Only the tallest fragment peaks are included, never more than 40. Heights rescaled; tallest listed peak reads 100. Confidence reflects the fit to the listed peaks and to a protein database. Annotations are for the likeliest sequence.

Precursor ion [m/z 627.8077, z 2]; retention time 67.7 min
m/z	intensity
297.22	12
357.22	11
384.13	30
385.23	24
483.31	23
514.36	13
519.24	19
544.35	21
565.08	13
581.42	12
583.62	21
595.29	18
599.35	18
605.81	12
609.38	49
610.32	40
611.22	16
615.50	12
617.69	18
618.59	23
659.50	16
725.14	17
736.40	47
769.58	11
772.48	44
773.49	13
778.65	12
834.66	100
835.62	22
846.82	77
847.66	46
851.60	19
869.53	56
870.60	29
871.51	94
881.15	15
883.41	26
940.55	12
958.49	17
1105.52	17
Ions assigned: 871.51 is b8, 736.40 is y7, 772.48 is b7, 384.13 is y3, 883.41 is y8, 483.31 is y4, 519.24 is b4, 958.49 is b9, 1105.52 is b10, 773.49 is b7 iso1, 940.55 is b9-H2O, 297.22 is y2
Proposed peptide: EELFGPVVSFM
Reliability: very high, 99%
Modified residues: none | Elemental formula: C59H87N11O17S | Monoisotopic mass: 1253.6002 Da | Precursor error: +0.5 ppm | Explained intensity: 32% | Cleavages seen: 6 of 10 | From protein: Benzaldehyde dehydrogenase YfmT (yfmT, O06478) | Species: Bacillus subtilis | Specificity: one end was not made by the enzyme

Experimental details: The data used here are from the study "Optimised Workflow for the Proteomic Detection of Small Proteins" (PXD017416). Species: Bacillus subtilis subsp. subtilis str. 168. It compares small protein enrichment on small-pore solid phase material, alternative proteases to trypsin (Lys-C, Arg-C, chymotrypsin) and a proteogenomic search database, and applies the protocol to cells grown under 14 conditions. Experimental condition: strain: 168 trp+; material: cells (intracellular proteins); extract: Arg-C digest; method: LTQ Orbitrap Elite, CID. Digestion was done with trypsin. The fragments were produced by CID. Fragments were measured at unit resolution, so match them within 0.5 m/z.